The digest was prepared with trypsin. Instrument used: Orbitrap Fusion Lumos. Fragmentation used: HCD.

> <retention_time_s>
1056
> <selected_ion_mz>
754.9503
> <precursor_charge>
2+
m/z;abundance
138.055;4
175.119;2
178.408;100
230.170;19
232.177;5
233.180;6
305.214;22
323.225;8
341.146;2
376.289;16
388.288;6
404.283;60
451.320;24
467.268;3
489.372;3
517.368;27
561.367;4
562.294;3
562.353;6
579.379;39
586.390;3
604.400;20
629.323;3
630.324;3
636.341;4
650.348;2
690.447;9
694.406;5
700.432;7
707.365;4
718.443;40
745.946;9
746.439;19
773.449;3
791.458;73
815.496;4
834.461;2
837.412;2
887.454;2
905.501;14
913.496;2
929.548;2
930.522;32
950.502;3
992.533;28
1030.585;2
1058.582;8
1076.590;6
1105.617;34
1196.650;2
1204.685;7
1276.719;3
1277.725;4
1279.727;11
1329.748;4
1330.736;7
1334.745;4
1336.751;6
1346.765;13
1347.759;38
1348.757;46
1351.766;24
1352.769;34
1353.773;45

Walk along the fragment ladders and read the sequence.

For the precursor at m/z 754.9503 in charge state 2+, the neutral mass is 1507.886 Da.

y-ion series, C-terminus onward, starting at 19.018 (water plus a proton):
y1 451.320: +432.302 = K(+304.21)
y2 579.379: +128.059 = Q
y3 694.406: +115.027 = D
y4 791.458: +97.052 = P
y5 905.501: +114.043 = N
y6 992.533: +87.032 = S
y7 1105.617: +113.084 = L/I
MH+ exceeds the last y ion by 403.28, corresponding to V with the terminal +304.21

Start at 1.007 (a proton) and follow the b series from the N-terminus:
b1 404.283: +403.276 = V with the terminal +304.21
b2 517.368: +113.085 = L/I
b3 604.400: +87.032 = S
b4 718.443: +114.043 = N
b5 815.496: +97.053 = P
b6 930.522: +115.026 = D
b7 1058.582: +128.060 = Q
Whole peptide (MH+, less water) minus the last b ion: 432.30 = K(+304.21)

The matched peptide is [+304.2071]-VLSNPDQK[+304.2071], calculated mass 1507.886 Da. These steps cannot tell L from I.

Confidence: 99%
Labelled peaks: 305.21 = tag ion | 341.15 = PDQ internal | 376.29 = a1 | 404.28 = b1 | 451.32 = y1 | 489.37 = a2 | 517.37 = b2 | 561.37 = y2-H2O | 562.35 = y2-NH3 | 579.38 = y2 | 586.39 = b3-H2O | 604.40 = b3 | 690.45 = a4 | 694.41 = y3 | 700.43 = b4-H2O | 718.44 = b4 | 745.95 = parent-H2O 2+ | 746.44 = parent-NH3 2+ | 773.45 = y4-H2O | 791.46 = y4 | 815.50 = b5 | 905.50 = y5 | 913.50 = b6-NH3 | 930.52 = b6 | 992.53 = y6 | 1030.59 = a7 | 1058.58 = b7 | 1105.62 = y7